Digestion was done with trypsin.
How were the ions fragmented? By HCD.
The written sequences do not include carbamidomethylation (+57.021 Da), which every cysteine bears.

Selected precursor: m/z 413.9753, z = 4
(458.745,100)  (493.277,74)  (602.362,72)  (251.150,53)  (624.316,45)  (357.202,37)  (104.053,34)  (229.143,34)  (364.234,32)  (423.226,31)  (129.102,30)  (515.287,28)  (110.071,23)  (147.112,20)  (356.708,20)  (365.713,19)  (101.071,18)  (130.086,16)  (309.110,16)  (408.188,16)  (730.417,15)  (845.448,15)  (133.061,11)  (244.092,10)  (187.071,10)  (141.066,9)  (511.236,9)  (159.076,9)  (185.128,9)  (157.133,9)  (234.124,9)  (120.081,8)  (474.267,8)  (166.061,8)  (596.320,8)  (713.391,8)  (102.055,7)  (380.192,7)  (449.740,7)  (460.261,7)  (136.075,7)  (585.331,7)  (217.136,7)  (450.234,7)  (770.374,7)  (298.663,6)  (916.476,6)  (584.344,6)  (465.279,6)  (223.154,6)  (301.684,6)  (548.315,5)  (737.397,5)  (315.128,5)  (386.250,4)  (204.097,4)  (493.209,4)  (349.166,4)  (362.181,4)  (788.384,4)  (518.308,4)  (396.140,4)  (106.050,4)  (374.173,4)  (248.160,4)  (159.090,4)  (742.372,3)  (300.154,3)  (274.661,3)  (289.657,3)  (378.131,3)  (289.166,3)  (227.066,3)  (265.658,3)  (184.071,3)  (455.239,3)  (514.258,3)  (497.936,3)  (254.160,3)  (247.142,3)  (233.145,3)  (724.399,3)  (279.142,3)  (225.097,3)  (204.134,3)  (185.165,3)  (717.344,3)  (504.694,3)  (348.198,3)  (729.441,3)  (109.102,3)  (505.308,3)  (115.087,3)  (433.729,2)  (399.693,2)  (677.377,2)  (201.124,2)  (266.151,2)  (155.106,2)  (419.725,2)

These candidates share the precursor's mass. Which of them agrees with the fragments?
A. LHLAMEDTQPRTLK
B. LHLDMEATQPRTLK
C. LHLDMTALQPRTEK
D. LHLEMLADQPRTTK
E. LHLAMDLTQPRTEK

D = LHLEMLADQPRTTK.

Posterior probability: 99%
Labelled peaks:
101.071	immonium Q
102.055	immonium E
104.053	immonium M
110.071	immonium H
129.102	y1-H2O
130.086	y1-NH3
147.112	y1
157.133	internal LA-CO
159.076	internal AD-CO
185.128	internal LA
187.071	internal AD
223.154	a2
244.092	internal DQ
247.142	b4^2
248.160	y2
251.150	b2
254.160	internal PR
300.154	internal LAD
301.684	y5^2
315.128	internal ADQ
356.708	y6-H2O^2
357.202	y6-NH3^2
362.181	internal HLE-H2O
364.234	b3
365.713	y6^2
374.173	internal LEM
380.192	internal HLE
423.226	y7^2
449.740	y8-H2O^2
450.234	y8-NH3^2
458.745	y8^2
465.279	a4
493.277	b4
505.308	y4
511.236	internal HLEM
515.287	y9^2
585.331	y5-NH3
596.320	a5
602.362	y5
624.316	b5
713.391	y6-NH3
730.417	y6
737.397	b6
845.448	y7
916.476	y8